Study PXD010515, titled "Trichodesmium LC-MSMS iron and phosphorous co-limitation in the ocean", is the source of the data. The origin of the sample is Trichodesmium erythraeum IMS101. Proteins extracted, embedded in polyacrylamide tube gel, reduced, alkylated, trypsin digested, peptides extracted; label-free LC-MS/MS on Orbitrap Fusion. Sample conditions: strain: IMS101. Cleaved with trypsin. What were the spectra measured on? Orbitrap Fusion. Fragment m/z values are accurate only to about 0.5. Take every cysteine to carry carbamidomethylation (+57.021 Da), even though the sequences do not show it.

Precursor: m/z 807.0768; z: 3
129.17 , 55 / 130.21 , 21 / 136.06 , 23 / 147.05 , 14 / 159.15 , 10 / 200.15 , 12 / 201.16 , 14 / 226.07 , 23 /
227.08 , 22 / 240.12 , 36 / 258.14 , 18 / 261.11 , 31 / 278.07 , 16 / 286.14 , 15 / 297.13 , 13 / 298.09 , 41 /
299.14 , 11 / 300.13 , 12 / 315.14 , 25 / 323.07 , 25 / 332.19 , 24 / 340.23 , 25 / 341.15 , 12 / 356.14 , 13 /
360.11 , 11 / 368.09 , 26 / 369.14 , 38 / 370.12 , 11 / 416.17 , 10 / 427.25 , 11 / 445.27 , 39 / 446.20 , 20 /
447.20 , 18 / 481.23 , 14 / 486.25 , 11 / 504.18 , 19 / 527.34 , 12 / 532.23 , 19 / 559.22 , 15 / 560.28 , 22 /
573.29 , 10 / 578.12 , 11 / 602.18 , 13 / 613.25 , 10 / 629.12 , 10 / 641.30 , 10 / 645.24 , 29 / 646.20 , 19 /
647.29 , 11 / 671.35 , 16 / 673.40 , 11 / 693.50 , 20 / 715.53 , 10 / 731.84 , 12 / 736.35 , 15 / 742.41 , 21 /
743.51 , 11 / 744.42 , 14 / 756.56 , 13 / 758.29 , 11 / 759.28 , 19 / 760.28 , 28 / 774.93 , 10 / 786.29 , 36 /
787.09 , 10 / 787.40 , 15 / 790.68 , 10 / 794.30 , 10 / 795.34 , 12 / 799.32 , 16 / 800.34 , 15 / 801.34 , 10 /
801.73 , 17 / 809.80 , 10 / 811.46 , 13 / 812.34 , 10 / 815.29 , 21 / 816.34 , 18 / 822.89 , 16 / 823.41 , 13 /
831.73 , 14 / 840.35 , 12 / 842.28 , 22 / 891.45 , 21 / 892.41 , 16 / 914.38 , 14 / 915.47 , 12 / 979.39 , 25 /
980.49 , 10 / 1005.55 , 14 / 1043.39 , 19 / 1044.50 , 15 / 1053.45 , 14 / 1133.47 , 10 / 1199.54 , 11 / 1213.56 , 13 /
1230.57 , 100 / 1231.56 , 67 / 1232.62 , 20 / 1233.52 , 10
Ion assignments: 147.05 y1, 261.11 y2, 332.19 y3, 445.27 y4, 560.28 y5, 673.40 y6, 891.45 y8, 1230.57 y11, 744.42 y13++, 315.14 b3, 129.17 y1-H2O, 427.25 y4-H2O, 297.13 b3-H2O, 298.09 b3-NH3, 369.14 b4-NH3, 532.23 b5-NH3, 645.24 b6-H2O, 758.29 b7-H2O, 759.28 b7-NH3, 136.06 Imm-Y, 370.12 b4-NH3 13C, 1231.56 y11 13C
Rank 1: QGEAYNIGVEKPEISMLDLANK
Estimated confidence: 0.98
Other contenders: none found
Theoretical neutral mass: 2418.2101 Da
Error: -0.6 ppm
Share of listed intensity explained: 35%
Cleavages seen: 10 of 21
Source protein: NAD-dependent epimerase/dehydratase (Tery_2262, Q112T4)
Position in protein: 254-275
Protein's organism: Trichodesmium erythraeum
Order not fixed by the main ion series: Q1-E3, A4-V9, E10-K11, P12-I14, S15-M16